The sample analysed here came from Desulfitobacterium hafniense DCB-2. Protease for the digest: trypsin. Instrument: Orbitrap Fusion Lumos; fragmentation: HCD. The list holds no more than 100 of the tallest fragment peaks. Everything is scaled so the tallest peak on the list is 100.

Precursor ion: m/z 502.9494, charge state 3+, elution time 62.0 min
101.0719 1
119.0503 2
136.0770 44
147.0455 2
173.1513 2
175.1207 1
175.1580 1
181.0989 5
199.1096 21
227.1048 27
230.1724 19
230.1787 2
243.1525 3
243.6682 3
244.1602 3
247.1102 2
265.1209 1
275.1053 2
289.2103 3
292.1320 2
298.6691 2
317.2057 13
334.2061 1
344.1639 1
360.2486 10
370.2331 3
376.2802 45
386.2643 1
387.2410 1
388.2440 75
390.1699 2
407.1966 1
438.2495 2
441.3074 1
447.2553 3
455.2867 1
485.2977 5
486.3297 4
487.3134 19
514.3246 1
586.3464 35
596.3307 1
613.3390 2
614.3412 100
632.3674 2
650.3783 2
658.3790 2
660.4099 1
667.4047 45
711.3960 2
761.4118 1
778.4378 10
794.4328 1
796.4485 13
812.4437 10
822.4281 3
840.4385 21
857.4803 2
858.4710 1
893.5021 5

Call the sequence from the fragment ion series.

The precursor sits at m/z 502.9494 with charge 3+, so the neutral mass is 1505.826 Da.

Reading from the C-terminal end, the y series starts at water plus a proton (19.018):
y1 376.2802: +357.2624 = K(+229.16)
y3 667.4047: +291.1245 = a gap that may be Q + Y (this step gives no order)
y4 796.4485: +129.0438 = E
y5 893.5021: +97.0536 = P
Going from the last y ion to the whole peptide (MH+): 613.33 = a stretch that the mass alone does not identify

b ladder from the N-terminus, baseline proton = 1.007:
b1 317.2057: +316.1984 = S with the terminal +229.16
b2 388.2440: +71.0383 = A
b3 485.2977: +97.0537 = P
b4 614.3412: +129.0435 = E
b5 711.3960: +97.0548 = P
b6 840.4385: +129.0425 = E
How far from the last b ion to MH+ minus water? 648.38 = a stretch that the mass alone does not identify

These steps get as far as (+229.16)-SAPEPE<gap 291.1245>K(+229.16), leaving the gaps open.

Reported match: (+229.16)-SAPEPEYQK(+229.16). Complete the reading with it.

YQ accounts for the 291.1245 gap (calc. 291.122).
Its calculated mass is 1505.813 Da, and the precursor gives 1505.826.

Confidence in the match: 0.99
Identified fragments: b4 = 614.3412, b2 = 388.2440, y1 = 376.2802, y3 = 667.4047, imm(Y) = 136.0770, a4 = 586.3464, internal PE = 227.1048, internal PE-CO = 199.1096, b6 = 840.4385, whole tag = 230.1724, y2-NH3 = 487.3134, b1 = 317.2057, y4 = 796.4485, a2 = 360.2486, a6 = 812.4437, y4-H2O = 778.4378, y5 = 893.5021, b3 = 485.2977, y2-H2O = 486.3297, y2-NH3(2+) = 244.1602, b6-H2O = 822.4281, a1 = 289.2103, b2-H2O = 370.2331, y5(2+) = 447.2553, internal PEY = 390.1699, internal YQ = 292.1320, y5-H2O(2+) = 438.2495, y3-NH3 = 650.3783, b5 = 711.3960, b4-H2O = 596.3307, y3(2+) = 334.2061, imm(Q) = 101.0719